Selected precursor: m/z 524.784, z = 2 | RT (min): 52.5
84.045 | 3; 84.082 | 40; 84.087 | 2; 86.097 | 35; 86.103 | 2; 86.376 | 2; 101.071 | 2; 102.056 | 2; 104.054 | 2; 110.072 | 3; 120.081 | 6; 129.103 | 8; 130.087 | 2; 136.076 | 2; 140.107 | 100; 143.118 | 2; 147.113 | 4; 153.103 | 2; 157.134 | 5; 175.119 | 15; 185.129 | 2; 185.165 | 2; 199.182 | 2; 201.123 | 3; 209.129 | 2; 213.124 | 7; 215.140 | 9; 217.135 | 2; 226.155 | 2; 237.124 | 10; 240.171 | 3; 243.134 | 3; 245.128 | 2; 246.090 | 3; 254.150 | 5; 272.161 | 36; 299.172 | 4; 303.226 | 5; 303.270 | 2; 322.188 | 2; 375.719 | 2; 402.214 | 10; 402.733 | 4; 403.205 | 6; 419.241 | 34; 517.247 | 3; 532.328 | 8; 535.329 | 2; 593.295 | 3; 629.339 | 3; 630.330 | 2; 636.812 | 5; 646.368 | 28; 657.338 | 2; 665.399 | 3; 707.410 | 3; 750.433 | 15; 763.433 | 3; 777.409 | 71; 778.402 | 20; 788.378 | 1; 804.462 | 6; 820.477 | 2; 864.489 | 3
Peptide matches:
1. SK[Propionyl]MNIPFR, 0.90
Mods: propionylation on K2; Formula: C47H77N13O12S; Monoisotopic mass: 1047.5535 Da; Intensity explained: 47%; Backbone bonds with an ion: 6 of 7; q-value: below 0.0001; Protein: Phosphoserine aminotransferase (PSAT1, Q9Y617); Species: Homo sapiens; Observed mass: 1047.553 Da
Annotation:
175.119  y1+
322.188  y2+
419.241  y3+
532.328  y4+
646.368  y5+
777.409  y6+
272.161  b2+
403.205  b3+
517.247  b4+
630.330  b5+
402.214  y3-NH3+
629.339  y5-NH3+
254.150  b2-H2O+
217.135  internal PF-CO
245.128  internal PF
246.090  internal MN
86.097  Imm-L/I
104.054  Imm-M
120.081  Imm-F

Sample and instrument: Species of origin: Homo sapiens. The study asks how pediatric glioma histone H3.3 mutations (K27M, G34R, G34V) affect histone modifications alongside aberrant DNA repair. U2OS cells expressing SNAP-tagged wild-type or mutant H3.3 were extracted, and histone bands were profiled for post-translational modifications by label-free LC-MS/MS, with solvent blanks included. Conditions of this sample: strain: U2OS; material: cells (histone gel bands from total extract). For digestion, trypsin was used. MS2 spectra: HCD, acquired on Q Exactive HF.